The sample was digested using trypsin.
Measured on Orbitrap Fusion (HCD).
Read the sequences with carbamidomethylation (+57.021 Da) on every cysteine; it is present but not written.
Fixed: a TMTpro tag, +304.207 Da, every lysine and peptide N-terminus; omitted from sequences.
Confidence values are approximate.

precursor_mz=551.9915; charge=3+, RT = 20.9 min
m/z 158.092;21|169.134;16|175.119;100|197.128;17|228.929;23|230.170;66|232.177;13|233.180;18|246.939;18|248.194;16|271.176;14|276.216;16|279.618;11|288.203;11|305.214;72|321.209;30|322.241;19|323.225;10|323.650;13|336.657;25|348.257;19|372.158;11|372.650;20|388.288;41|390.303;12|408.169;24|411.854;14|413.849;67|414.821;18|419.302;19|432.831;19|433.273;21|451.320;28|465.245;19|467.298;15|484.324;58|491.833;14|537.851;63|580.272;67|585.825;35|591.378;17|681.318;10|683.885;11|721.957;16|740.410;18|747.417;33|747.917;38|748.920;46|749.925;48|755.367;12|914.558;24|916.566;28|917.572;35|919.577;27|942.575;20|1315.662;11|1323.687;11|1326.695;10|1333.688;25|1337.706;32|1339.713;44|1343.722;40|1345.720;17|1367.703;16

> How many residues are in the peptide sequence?
The peptide has 9 residues.

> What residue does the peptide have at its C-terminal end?
R (arginine).

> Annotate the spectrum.
175.12	y1 +R
288.20	y2 +L
484.32	y4 +PV
537.85	y7++ +TGK
465.25	b1 +C
580.27	b2 +D
681.32	b3 +T
585.83	b5++ +GK
683.89	b7++ +PV
158.09	y1-NH3
271.18	y2-NH3
467.30	y4-NH3
591.38	internal TGK
305.21	cleaved tag

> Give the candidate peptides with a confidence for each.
{"CDTGKPVLR": "very strong, 99%"}